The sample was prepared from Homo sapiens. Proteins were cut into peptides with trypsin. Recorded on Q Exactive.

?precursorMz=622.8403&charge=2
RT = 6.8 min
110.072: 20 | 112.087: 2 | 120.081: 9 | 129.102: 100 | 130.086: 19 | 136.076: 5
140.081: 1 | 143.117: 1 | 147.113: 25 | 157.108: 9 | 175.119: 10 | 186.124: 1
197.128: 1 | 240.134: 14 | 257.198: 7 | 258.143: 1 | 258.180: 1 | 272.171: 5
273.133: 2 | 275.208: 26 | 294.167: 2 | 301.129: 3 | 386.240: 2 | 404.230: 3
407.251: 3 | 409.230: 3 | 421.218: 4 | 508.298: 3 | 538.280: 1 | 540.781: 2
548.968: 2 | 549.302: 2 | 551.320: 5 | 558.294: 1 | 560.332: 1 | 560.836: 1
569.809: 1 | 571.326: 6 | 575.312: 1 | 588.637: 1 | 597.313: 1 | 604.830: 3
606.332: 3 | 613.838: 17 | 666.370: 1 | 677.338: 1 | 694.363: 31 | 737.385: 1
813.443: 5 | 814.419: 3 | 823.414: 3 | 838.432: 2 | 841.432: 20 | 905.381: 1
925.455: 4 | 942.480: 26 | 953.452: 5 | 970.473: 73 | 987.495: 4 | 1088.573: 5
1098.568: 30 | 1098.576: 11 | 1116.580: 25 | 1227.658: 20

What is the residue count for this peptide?
It has 10 residues.

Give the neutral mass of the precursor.
1243.666 Da. Working: subtract the proton mass 1.00728 from the m/z, then multiply by 2.

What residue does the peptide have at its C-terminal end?
Lysine, written K.

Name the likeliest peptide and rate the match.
{"RHLTGEFEKK": 0.99}

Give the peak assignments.
129.102 → y1-H2O
970.473 → b8
694.363 → b6
1098.568 → b9
942.480 → a8
275.208 → y2
147.113 → y1
110.072 → immonium H
841.432 → b7
130.086 → y1-NH3
613.838 → p-H2O 2+
240.134 → internal EK-H2O
120.081 → immonium F
257.198 → y2-H2O
551.320 → y4
1088.573 → y9
953.452 → b8-NH3
421.218 → b7 2+
407.251 → b3
508.298 → b4
823.414 → b7-H2O
540.781 → b9-H2O 2+
294.167 → b2
838.432 → y7
386.240 → y3-H2O
112.087 → immonium R-NH3
258.143 → internal EK
677.338 → b6-NH3
258.180 → y2-NH3
666.370 → a6
737.385 → y6